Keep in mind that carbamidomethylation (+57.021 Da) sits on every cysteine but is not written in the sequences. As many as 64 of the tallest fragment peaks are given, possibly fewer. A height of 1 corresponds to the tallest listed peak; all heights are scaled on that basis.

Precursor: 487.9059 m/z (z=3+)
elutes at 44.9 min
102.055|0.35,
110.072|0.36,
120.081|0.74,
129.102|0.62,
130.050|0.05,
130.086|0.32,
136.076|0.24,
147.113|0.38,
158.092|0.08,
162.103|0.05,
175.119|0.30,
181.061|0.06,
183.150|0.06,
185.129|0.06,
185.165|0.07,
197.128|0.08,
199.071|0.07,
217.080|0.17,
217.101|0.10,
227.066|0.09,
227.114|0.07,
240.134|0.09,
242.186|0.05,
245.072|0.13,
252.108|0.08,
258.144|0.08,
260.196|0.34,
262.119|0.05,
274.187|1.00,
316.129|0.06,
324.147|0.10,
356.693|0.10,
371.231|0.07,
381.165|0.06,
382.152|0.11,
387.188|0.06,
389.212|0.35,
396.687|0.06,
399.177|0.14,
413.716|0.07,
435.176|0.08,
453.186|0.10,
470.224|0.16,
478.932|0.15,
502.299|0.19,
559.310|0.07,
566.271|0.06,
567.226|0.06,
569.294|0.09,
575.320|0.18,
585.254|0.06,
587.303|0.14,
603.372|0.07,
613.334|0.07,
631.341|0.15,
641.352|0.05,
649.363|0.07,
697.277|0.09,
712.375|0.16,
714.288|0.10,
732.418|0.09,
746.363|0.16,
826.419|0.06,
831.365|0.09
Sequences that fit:
1) KEETVEDEIDVR | almost certain, 99%
PTMs: none | Theoretical neutral mass: 1460.6995 Da | Explained intensity: 35% | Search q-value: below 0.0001 | Order taken from the database: K1-E2, T4-V5
Ions assigned:
102.055|0.35 immonium E,
110.072|0.36 n/a,
120.081|0.74 n/a,
129.102|0.62 n/a,
130.050|0.05 n/a,
130.086|0.32 n/a,
136.076|0.24 n/a,
147.113|0.38 n/a,
158.092|0.08 y1-NH3+,
162.103|0.05 n/a,
175.119|0.30 y1+,
181.061|0.06 n/a,
183.150|0.06 n/a,
185.129|0.06 n/a,
185.165|0.07 n/a,
197.128|0.08 n/a,
199.071|0.07 n/a,
217.080|0.17 n/a,
217.101|0.10 n/a,
227.066|0.09 n/a,
227.114|0.07 n/a,
240.134|0.09 b2-H2O+,
242.186|0.05 n/a,
245.072|0.13 n/a,
252.108|0.08 n/a,
258.144|0.08 b2+,
260.196|0.34 n/a,
262.119|0.05 n/a,
274.187|1.00 y2+,
316.129|0.06 n/a,
324.147|0.10 n/a,
356.693|0.10 n/a,
371.231|0.07 n/a,
381.165|0.06 n/a,
382.152|0.11 n/a,
387.188|0.06 b3+,
389.212|0.35 y3+,
396.687|0.06 n/a,
399.177|0.14 n/a,
413.716|0.07 n/a,
435.176|0.08 n/a,
453.186|0.10 n/a,
470.224|0.16 b4-H2O+,
478.932|0.15 n/a,
502.299|0.19 y4+,
559.310|0.07 a5+,
566.271|0.06 n/a,
567.226|0.06 n/a,
569.294|0.09 b5-H2O+,
575.320|0.18 n/a,
585.254|0.06 n/a,
587.303|0.14 b5+,
603.372|0.07 n/a,
613.334|0.07 y5-H2O+,
631.341|0.15 y5+,
641.352|0.05 n/a,
649.363|0.07 n/a,
697.277|0.09 n/a,
712.375|0.16 n/a,
714.288|0.10 n/a,
732.418|0.09 n/a,
746.363|0.16 y6+,
826.419|0.06 n/a,
831.365|0.09 b7+

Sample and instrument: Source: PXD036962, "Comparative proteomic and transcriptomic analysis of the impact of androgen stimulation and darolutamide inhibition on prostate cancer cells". The sample was obtained from Homo sapiens. Recorded for this sample: strain: VCaP; material: prostate cancer cell line. Protease used: trypsin. MS/MS on Q Exactive Plus, fragmentation by HCD.